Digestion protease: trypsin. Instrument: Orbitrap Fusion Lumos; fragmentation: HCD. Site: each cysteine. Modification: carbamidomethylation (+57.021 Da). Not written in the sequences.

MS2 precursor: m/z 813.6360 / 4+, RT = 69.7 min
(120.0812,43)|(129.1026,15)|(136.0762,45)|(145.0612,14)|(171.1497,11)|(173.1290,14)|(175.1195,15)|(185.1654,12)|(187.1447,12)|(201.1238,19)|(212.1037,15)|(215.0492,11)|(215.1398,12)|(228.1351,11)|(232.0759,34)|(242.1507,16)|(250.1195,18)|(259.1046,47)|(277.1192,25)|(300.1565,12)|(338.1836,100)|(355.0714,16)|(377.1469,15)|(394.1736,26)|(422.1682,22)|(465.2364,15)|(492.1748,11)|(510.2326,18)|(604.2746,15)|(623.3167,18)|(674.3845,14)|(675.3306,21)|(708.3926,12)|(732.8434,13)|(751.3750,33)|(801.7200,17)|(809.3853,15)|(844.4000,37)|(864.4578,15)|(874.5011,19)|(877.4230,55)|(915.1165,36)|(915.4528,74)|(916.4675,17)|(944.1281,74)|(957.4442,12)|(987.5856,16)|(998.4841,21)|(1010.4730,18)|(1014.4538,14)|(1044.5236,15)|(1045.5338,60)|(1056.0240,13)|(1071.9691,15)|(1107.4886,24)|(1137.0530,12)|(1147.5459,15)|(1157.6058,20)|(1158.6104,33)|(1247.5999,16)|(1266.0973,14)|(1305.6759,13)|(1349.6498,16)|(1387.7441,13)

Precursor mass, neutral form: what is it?
From (m/z − 1.00728) × 4 we get 3250.515 Da.

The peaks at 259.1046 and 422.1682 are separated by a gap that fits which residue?
The peaks are 163.0636 apart, matching tyrosine (Y) with residue mass 163.0633.

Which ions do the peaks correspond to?
338.1836 [y2], 915.4528 [y22+++ isotope], 944.1281 [y23+++], 877.4230 [y21+++], 259.1046 [b3], 136.0762 [immonium Y], 120.0812 [immonium F], 844.4000 [y20+++], 915.1165 [y22+++], 751.3750 [y6], 394.1736 [a4], 422.1682 [b4], 998.4841 [y24+++], 201.1238 [SL internal], 510.2326 [y4], 623.3167 [y5], 242.1507 [IQ internal], 864.4578 [y7], 604.2746 [b6-H2O], 809.3853 [p-NH3++++], 377.1469 [DNF internal], 175.1195 [y1], 1266.0973 [y20++], 145.0612 [b2], 173.1290 [SL-CO internal], 1137.0530 [y18++], 228.1351 [IN internal], 492.1748 [b5-NH3]

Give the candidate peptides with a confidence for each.
SGNYSLVEEYINNRDEKDNFIQIGDYR, probability 99%

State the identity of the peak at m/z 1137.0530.
m/z 1137.0530 represents y18++, namely the last 18 residues (YINNRDEKDNFIQIGDYR), charge 2+.